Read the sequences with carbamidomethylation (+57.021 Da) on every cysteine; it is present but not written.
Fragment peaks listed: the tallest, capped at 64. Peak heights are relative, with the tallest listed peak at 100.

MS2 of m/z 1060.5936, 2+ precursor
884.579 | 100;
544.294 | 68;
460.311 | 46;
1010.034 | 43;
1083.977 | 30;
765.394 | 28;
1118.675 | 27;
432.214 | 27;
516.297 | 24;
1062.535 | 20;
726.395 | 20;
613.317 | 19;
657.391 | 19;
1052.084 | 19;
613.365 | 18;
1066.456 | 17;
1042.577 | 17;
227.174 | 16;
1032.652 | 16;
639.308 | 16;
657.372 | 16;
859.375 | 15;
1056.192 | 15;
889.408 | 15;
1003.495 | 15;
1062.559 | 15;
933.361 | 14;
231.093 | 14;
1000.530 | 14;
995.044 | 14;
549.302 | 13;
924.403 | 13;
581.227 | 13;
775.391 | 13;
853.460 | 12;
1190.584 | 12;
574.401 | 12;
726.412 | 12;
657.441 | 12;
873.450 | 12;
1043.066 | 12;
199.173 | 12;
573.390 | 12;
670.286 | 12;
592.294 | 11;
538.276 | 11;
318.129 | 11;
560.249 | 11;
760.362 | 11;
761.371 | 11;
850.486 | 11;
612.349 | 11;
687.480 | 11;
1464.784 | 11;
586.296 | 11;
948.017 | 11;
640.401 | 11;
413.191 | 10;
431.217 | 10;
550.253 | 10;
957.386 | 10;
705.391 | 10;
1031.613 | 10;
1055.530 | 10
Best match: ILSTELSEESFPTLLLISK 99%
Modified residues: none
Monoisotopic mass: 2119.1664 Da
Precursor error: +2.9 ppm
Explained intensity: 34%
Bond coverage: 9 of 18
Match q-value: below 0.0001
Stretches of unproven order: S3-T4, S7-E8, S10-F11, P12-L14, L16-K19
Peak identities: 227.174 (b2); 318.129 (STE internal); 460.311 (y4); 516.297 (a5); 544.294 (b5); 573.390 (y5); 657.372 (b6); 726.395 (b7-H2O); 853.460 (y15^2+); 873.450 (b8); 884.579 (y8); 995.044 (y18-H2O^2+); 1118.675 (y10)

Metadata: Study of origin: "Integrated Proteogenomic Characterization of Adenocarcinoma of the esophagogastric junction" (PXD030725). The sample originates from Homo sapiens. Peptides were generated by digestion with trypsin. Source instrument: autoflex.